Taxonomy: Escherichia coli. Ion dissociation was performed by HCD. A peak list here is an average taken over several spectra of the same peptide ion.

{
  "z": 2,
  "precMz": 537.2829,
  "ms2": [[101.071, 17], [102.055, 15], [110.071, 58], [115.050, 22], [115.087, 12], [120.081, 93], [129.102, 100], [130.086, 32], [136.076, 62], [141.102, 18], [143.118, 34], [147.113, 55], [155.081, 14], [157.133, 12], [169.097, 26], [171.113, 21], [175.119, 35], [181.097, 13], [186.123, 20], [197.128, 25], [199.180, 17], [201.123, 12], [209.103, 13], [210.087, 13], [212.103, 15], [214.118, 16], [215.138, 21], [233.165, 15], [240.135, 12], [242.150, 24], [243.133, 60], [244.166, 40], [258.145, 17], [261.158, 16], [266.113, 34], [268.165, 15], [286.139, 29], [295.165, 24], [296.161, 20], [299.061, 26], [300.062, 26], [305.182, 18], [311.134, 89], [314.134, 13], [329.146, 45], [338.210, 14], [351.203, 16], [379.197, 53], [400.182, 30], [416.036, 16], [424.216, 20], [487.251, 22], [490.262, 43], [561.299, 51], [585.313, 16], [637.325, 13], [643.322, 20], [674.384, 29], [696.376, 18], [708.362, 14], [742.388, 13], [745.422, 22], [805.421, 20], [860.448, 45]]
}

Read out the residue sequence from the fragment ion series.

Charge 2+ and m/z 537.2829 put the neutral mass of the precursor at 1072.551 Da.

y series from the C-terminal end, starting value H2O + H+ (19.018):
y1 147.113: +128.095 = K
y3 305.182: +158.069 = a mass that would fit A + S, or G + T
y5 490.262: +185.080 = a mass that would fit A + N, or G + Q
y6 561.299: +71.037 = A
y7 674.384: +113.085 = L/I
y8 745.422: +71.038 = A
y9 860.448: +115.026 = D
From the last y ion to the whole peptide (MH+): 213.11 = a mass that would fit G + R, or N + V

b series | from N-terminus | start H+ (1.007):
b? 115.050: +114.043 = maybe N, or G + G
b? 214.118: +99.068 = V
b? 329.146: +115.028 = D
b? 400.182: +71.036 = A

So far the sequence reads [114.043]VDALA[185.080][158.069]K, with masses in place of the unread parts. Mass does not tell L from I, so L stands for either.

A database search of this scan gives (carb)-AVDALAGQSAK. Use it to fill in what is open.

Gap 114.043 -> (carb)-A (114.043)
Gap 185.080 -> GQ (185.080)
Gap 158.069 -> SA (158.069)
Total: 1072.551 Da calculated, 1072.551 Da from the precursor.

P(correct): 0.99
Matched peaks: 101.071 = Q immonium | 115.050 = b1 | 129.102 = y1-18 | 130.086 = y1-17 | 147.113 = y1 | 186.123 = a2 | 201.123 = y2-17 | 214.118 = b2 | 242.150 = internal LAG | 286.139 = internal VDA | 305.182 = y3 | 311.134 = b3-18 | 329.146 = b3 | 400.182 = b4 | 490.262 = y5 | 561.299 = y6 | 674.384 = y7 | 745.422 = y8 | 860.448 = y9